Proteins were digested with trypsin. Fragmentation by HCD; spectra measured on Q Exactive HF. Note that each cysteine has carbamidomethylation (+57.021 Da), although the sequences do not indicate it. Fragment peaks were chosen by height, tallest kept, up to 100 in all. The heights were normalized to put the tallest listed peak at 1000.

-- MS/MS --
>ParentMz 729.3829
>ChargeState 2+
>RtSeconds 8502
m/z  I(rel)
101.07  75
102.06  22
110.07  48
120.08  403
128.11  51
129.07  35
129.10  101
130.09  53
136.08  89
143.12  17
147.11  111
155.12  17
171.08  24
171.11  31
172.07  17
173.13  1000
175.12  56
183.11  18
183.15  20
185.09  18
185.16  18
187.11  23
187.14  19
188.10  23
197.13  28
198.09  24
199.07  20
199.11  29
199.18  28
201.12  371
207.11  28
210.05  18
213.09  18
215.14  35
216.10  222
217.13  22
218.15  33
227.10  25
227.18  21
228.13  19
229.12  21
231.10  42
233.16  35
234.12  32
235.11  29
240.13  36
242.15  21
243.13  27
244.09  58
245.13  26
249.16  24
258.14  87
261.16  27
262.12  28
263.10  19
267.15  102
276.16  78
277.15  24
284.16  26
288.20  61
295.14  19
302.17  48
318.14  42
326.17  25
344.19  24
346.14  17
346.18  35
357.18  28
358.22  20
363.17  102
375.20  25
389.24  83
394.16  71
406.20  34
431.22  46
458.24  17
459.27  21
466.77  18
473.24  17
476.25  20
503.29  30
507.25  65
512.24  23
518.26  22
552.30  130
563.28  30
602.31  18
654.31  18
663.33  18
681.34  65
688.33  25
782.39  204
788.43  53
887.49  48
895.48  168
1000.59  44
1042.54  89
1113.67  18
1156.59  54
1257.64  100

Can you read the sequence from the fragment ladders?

In neutral form, the 2+ precursor at m/z 729.3829 has a mass of 1456.751 Da.

The y series goes from the C-terminus, and its starting value is water plus a proton (19.018):
y1 147.11: +128.09 = K
y2 276.16: +129.05 = E
y3 389.24: +113.08 = L/I
y4 552.30: +163.06 = Y
y5 681.34: +129.04 = E
y6 782.39: +101.05 = T
y7 895.48: +113.09 = L/I
y8 1042.54: +147.06 = F
y9 1156.59: +114.05 = N
y10 1257.64: +101.05 = T
Remainder from the last y ion to MH+: 200.12 = a gap, perhaps L/I + S, or T + V

b ions, from the N-terminus, starting at a proton (1.007):
b2 201.12: +200.11 = a gap, perhaps L/I + S, or T + V
b3 302.17: +101.05 = T
b5 563.28: +261.11 = a gap, perhaps F + N

So far the sequence reads (200.11 Da)TNFLTEYLEK, with masses in place of the unread parts. L is written for L/I.

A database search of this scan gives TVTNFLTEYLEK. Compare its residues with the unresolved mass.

200.11 = TV (calculated 200.116)
Total: 1456.745 Da calculated, 1456.751 Da from the precursor.

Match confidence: 99%
Assignments:
y1 147.11
y2 276.16
y3 389.24
y4 552.30
y5 681.34
y6 782.39
y7 895.48
y8 1042.54
y9 1156.59
y10 1257.64
b2 201.12
b3 302.17
b5 563.28
y1-H2O 129.10
y1-NH3 130.09
y2-H2O 258.14
y5-H2O 663.33
b2-H2O 183.11
b3-H2O 284.16
a2 173.13
int(LT-CO) 187.14
int(TN-CO) 188.10
int(LT-H2O) 197.13
int(TN-H2O) 198.09
int(TE-H2O) 213.09
int(LT) 215.14
int(TN) 216.10
int(TE) 231.10
int(FL-CO) 233.16
int(NF-CO) 234.12
int(LE) 243.13
int(YL-CO) 249.16
int(FL) 261.16
int(NF) 262.12
int(YL) 277.15
int(TNF) 363.17
int(NFL) 375.20
int(TEY) 394.16
int(EYL) 406.20
int(TNFL) 476.25
int(LTEY) 507.25
Imm-E 102.06
Imm-F 120.08
Imm-Y 136.08